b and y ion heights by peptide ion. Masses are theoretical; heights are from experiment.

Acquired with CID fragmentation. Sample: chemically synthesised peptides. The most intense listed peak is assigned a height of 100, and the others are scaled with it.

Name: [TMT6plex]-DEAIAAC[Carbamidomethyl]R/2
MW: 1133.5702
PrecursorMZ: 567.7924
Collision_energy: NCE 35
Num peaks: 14
175.119 16 y1
335.150 6 y2
345.197 60 b1
406.187 9 y3
474.240 56 b2
477.224 26 y4
545.277 59 b3
590.308 19 y5
658.361 81 b4
661.345 68 y6
729.398 100 b5
790.388 66 y7
800.435 87 b6
960.466 28 b7

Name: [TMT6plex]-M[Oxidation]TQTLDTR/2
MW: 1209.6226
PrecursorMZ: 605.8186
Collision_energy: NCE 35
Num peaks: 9
175.119 1 y1
276.167 100 y2
377.206 1 b1
707.360 1 b4
733.384 2 y6
820.444 2 b5
834.432 2 y7
935.471 74 b6
1036.518 1 b7

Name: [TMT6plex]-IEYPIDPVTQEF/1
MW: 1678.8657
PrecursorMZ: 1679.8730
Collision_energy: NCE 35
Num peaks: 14
472.297 3 b2
635.360 13 b3
720.356 3 y6
732.413 3 b4
845.497 8 b5
960.524 100 b6
1045.520 5 y9
1057.577 1 b7
1156.645 8 b8
1208.583 5 y10
1257.693 2 b9
1337.626 1 y11
1385.751 5 b10
1514.794 12 b11

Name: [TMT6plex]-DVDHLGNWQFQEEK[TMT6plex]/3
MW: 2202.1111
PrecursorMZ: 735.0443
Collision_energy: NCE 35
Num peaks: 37
345.197 5 b1
348.679 7 b4++
376.276 23 y1
405.221 4 b5++
433.732 7 b6++
444.266 2 b2
455.248 3 y5++
490.754 31 b7++
505.318 41 y2
519.277 3 y6++
559.292 23 b3
583.793 50 b8++
612.317 6 y7++
634.361 58 y3
647.823 100 b9++
669.338 2 y8++
696.351 31 b4
697.849 7 y9++
721.357 36 b10++
754.391 7 y10++
762.419 47 y4
785.386 53 b11++
809.435 13 b5
822.920 6 y11++
849.907 42 b12++
866.457 9 b6
909.488 85 y5
914.429 24 b13++
929.968 2 y13++
980.500 12 b7
1037.547 24 y6
1166.579 6 b8
1223.626 7 y7
1294.638 3 b9
1337.669 1 y8
1394.690 5 y9
1441.706 1 b10

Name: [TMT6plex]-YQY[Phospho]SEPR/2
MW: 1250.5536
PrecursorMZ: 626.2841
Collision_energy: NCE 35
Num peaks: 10
272.172 70 y2
393.234 6 b1
488.246 1 y4
521.292 4 b2
731.276 2 y5
764.322 4 b3
851.354 6 b4
859.335 2 y6
980.396 100 b5
1077.449 4 b6

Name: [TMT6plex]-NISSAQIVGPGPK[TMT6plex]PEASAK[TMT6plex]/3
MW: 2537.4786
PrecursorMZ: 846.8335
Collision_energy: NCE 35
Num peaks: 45
303.195 3 y4++
344.213 17 b1
367.716 3 y5++
376.276 23 y1
416.242 6 y6++
447.313 16 y2
457.297 19 b2
534.345 6 y3
544.329 16 b3
605.382 30 y4
631.361 13 b4
643.398 56 y8++
671.908 16 y9++
702.398 19 b5
720.435 100 y10++
734.425 9 y5
748.945 81 y11++
798.480 41 y12++
830.457 81 b6
831.477 89 y6
854.512 4 b13++
855.022 4 y13++
903.038 1 b14++
919.051 13 y14++
943.541 46 b7
954.570 14 y15++
967.559 29 b15++
998.086 23 y16++
1003.078 1 b16++
1041.602 26 y17++
1042.609 84 b8
1046.594 10 b17++
1082.112 14 b18++
1098.144 16 y18++
1099.631 33 b9
1188.735 4 y7
1196.684 6 b10
1253.705 4 b11
1285.788 14 y8
1342.809 9 y9
1439.862 13 y10
1496.884 13 y11
1595.952 1 y12
1709.036 3 y13
1934.111 1 b15

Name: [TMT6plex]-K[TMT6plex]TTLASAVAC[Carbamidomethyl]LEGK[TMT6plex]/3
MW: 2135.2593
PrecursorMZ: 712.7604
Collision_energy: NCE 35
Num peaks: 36
344.742 4 b2++
376.276 22 y1
395.265 6 b3++
418.231 3 y5++
433.297 44 y2
451.807 7 b4++
487.326 9 b5++
530.842 22 b6++
538.802 2 y8++
562.340 53 y3
566.361 75 b7++
582.318 4 y9++
587.428 2 b1
615.895 100 b8++
651.413 81 b9++
674.379 8 y11++
675.424 45 y4
688.476 40 b2
731.429 51 b10++
775.427 3 y13++
787.971 39 b11++
789.523 26 b3
835.455 42 y5
852.492 68 b12++
881.003 14 b13++
902.608 3 b4
906.492 39 y6
973.645 5 b5
1005.560 9 y7
1060.677 5 b6
1076.597 2 y8
1131.714 6 b7
1163.629 3 y9
1230.782 4 b8
1234.666 2 y10
1301.819 6 b9

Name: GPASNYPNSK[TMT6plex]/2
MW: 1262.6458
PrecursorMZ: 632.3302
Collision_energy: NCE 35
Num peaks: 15
313.151 1 b4
376.276 5 y1
419.237 4 y5++
427.194 2 b5
463.308 4 y2
519.775 2 y7++
555.293 12 y8++
577.351 4 y3
590.257 10 b6
603.819 3 y9++
674.403 100 y4
837.467 16 y5
951.510 6 y6
1038.542 3 y7
1109.579 1 y8

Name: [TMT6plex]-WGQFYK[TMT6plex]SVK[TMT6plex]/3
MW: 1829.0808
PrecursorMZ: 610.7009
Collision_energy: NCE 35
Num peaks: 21
188.642 4 y1++
376.276 52 y1
416.250 30 b1
460.321 23 y4++
473.271 100 b2
475.344 15 y2
541.852 37 y5++
562.376 45 y3
601.330 20 b3
615.387 15 y6++
634.863 31 b6++
678.379 26 b7++
679.416 30 y7++
707.927 91 y8++
727.913 21 b8++
748.398 71 b4
911.461 9 b5
919.634 6 y4
1082.697 4 y5
1229.766 2 y6
1268.719 1 b6

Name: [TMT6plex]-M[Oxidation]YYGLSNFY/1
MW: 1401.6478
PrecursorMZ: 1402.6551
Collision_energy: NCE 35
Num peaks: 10
540.269 10 b2
700.330 1 y6
703.332 23 b3
760.354 15 b4
863.393 4 y7
873.438 48 b5
960.470 33 b6
1026.457 12 y8
1074.513 55 b7
1221.581 100 b8

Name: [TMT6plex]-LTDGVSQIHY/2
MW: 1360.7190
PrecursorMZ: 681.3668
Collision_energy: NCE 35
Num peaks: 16
319.140 23 y2
343.254 2 b1
432.224 3 y3
444.302 2 b2
459.719 2 y8++
559.329 26 b3
560.283 6 y4
590.830 100 b9++
616.350 6 b4
647.315 3 y5
715.419 10 b5
802.451 4 b6
803.405 18 y7
930.509 28 b7
1019.479 2 y9
1043.593 72 b8

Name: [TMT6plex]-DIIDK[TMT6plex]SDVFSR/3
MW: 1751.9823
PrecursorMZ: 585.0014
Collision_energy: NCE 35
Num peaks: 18
175.119 2 y1
345.197 11 b1
409.219 1 y3
458.281 7 b2
508.288 64 y4
522.329 6 b5++
534.306 61 y7++
565.845 4 b6++
571.365 6 b3
591.819 1 y8++
623.315 100 y5
648.361 9 y9++
672.892 27 b8++
686.392 41 b4
704.904 24 y10++
710.347 3 y6
746.427 21 b9++
789.943 19 b10++

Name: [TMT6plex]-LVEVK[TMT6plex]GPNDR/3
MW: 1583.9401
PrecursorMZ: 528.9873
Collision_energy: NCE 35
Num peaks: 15
175.119 10 y1
343.254 5 b1
442.323 4 b2
458.264 2 y6++
501.242 3 y4
507.798 20 y7++
514.349 27 b5++
542.860 7 b6++
558.263 4 y5
571.365 10 b3
572.320 7 y8++
621.854 13 y9++
648.408 6 b8++
670.434 3 b4
705.922 100 b9++

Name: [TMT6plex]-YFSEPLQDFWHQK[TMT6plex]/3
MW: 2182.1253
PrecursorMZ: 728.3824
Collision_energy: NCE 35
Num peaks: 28
321.200 30 y3++
376.276 92 y1
393.234 14 b1
414.240 12 y4++
487.774 51 y5++
504.334 80 y2
540.302 22 b2
545.288 16 y6++
609.317 10 y7++
627.334 22 b3
641.393 100 y3
665.859 11 y8++
714.385 55 y9++
756.377 78 b4
822.423 2 y11++
827.473 27 y4
840.406 49 b11++
853.429 10 b5
895.957 17 y12++
904.436 43 b12++
966.513 21 b6
974.541 9 y5
1089.568 8 y6
1094.572 9 b7
1209.599 33 b8
1217.626 3 y7
1356.667 24 b9
1542.747 18 b10